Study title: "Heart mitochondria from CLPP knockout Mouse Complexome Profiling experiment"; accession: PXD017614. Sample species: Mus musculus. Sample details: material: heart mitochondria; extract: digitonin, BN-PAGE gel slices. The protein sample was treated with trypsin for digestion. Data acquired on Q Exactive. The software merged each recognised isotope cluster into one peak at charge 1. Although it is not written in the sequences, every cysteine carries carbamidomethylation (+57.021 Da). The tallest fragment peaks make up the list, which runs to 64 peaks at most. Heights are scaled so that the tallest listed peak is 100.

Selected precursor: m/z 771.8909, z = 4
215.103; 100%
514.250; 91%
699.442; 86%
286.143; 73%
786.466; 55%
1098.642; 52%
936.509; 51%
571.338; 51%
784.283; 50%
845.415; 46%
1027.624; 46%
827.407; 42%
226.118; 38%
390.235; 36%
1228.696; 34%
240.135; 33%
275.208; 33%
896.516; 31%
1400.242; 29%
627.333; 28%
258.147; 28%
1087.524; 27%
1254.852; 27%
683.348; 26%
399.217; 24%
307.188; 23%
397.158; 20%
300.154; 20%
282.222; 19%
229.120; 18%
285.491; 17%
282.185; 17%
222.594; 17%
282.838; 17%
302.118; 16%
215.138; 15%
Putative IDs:
1) APALGGSFSGLEPM(ox)GLLWAMEPERPLWR [40%]
2) APALGGSFSGLEPMGLLWAM(ox)EPERPLWR [20%]
3) anything else [40%]
Positional isomers that this scan does not fully resolve.
Observed mass: 3083.534 Da
Assigned peaks (best match): y7-NH3 = 936.509 | y4 = 571.338 | b10 = 845.415 | b10-H2O = 827.407 | b3 = 240.135 | int(SGL) = 258.147 | b12 = 1087.524 | b8-H2O = 683.348 | int(GLE) = 300.154 | int(PM(ox)G) = 302.118